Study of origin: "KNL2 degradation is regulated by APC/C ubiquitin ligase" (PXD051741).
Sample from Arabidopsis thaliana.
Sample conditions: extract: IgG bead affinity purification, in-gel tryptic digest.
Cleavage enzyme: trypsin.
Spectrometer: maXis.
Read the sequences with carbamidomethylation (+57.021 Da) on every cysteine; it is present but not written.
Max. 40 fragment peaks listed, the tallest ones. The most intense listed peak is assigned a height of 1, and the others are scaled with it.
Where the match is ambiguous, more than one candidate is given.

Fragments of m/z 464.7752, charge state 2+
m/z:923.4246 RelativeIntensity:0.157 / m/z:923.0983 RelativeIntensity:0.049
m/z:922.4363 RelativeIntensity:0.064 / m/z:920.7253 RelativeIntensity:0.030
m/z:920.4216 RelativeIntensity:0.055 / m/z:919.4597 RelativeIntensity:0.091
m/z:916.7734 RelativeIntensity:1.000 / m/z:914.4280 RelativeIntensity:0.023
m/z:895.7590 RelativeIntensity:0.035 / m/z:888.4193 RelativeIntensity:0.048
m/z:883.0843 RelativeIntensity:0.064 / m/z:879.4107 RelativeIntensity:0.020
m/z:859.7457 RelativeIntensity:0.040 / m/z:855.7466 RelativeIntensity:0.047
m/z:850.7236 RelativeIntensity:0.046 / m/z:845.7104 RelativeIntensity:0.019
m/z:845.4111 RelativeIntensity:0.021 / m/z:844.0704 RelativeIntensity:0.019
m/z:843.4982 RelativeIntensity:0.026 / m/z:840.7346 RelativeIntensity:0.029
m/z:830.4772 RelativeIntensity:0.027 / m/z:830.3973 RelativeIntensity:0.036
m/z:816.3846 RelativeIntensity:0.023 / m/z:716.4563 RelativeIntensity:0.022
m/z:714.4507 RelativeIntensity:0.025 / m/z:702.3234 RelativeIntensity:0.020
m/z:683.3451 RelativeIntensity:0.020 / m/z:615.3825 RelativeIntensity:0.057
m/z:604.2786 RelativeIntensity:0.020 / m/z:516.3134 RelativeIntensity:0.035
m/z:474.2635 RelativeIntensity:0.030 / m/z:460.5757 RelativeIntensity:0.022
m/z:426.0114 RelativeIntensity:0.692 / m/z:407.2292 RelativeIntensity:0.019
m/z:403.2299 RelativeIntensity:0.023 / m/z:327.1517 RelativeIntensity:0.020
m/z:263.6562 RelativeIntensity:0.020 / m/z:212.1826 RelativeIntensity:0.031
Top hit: VDVVLLDR - 0.90
PTMs: none | Calculated mass: 927.5389 Da | Error: -3.3 ppm | Bonds covered: 4 of 7 | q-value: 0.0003 | Residues the ladder does not order: V1-D2, L6-R8
Peaks accounted for:
m/z 403.2299: y3
m/z 516.3134: y4
m/z 615.3825: y5
m/z 714.4507: y6